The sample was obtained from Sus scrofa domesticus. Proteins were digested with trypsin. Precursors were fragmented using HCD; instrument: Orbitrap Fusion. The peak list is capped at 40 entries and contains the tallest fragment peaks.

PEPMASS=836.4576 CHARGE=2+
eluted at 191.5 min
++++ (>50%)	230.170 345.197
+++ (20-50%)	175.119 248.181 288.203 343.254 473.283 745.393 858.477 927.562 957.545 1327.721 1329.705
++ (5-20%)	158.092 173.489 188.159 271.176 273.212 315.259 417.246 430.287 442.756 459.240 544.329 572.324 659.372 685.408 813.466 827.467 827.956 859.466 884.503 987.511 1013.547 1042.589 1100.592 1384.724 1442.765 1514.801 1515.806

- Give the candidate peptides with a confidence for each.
  (tmt)-DRARAEEAAGQLR [98%]

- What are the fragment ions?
  158.09 is y1-NH3, 175.12 is y1, 230.17 is tag ion, 271.18 is y2-NH3, 288.20 is y2, 345.20 is b1, 473.28 is y4, 1100.59 is y10, 1327.72 is y12, 1384.72 is b11
Likely interfering peptide: (tmt)-LSAEDLVLEGAGLR [z=2] - 430.29 is b2, 745.39 is b5, 858.48 is b6, 927.56 is y9, 957.55 is b7, 1042.59 is y10, 1329.71 is y13